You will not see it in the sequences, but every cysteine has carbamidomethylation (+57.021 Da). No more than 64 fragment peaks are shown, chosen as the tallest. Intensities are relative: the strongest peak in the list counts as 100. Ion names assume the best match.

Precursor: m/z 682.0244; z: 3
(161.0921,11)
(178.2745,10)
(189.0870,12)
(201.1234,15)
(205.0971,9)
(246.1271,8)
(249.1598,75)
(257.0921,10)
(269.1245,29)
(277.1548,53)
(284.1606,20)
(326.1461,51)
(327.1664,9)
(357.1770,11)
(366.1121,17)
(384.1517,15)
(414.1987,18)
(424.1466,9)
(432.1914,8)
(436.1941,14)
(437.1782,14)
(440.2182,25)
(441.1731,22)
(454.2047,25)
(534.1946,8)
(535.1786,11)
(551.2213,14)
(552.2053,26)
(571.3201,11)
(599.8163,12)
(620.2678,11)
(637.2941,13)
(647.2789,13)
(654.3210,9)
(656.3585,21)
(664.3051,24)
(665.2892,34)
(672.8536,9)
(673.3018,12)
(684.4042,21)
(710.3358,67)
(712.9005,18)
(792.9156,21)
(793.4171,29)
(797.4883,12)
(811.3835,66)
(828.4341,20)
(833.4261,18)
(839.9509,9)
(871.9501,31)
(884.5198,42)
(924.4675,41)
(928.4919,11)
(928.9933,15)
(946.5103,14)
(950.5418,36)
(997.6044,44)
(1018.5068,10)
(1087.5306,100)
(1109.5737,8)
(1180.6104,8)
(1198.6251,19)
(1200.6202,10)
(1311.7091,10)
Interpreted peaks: 950.5418 -> y8, 1198.6251 -> y10, 599.8163 -> y10(2+), 1311.7091 -> y11, 656.3585 -> y11(2+), 712.9005 -> y12(2+), 792.9156 -> y13(2+), 871.9501 -> y15(2+), 928.4919 -> y16(2+), 189.0870 -> b2, 620.2678 -> b6, 828.4341 -> b15(2+), 1180.6104 -> y10-18, 839.9509 -> y15-64(2+), 284.1606 -> b3-18, 161.0921 -> a2, 793.4171 -> y13(2+) isotope, 928.9933 -> y16(2+) isotope
Sequence: TSLSACIITM[Oxidation]PTHLIQNK
Conf.: very likely
Other possibilities: none in contention
Modified residues: oxidation on M10
Chemical formula: C87H150N24O28S2
Monoisotopic mass: 2043.0493 Da
Intensity explained: 22%
Source protein: Elongator complex protein 4 (ELP4, Q96EB1)
Species: Homo sapiens
Order not fixed by the main ion series: T1-S2, S4-A5, T9-M10, P11-I15, Q16-K18

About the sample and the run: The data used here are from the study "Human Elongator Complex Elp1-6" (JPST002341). Species: Homo sapiens. Experimental condition: material: purified recombinant Elongator complex ELP1-6 (expressed in insect cells); treatment: sulfo-SDA photo-crosslinking; extract: tryptic peptides of crosslinked complex gel band; fraction: size exclusion fraction 12. Enzyme: trypsin. Data acquired on Orbitrap Fusion Lumos.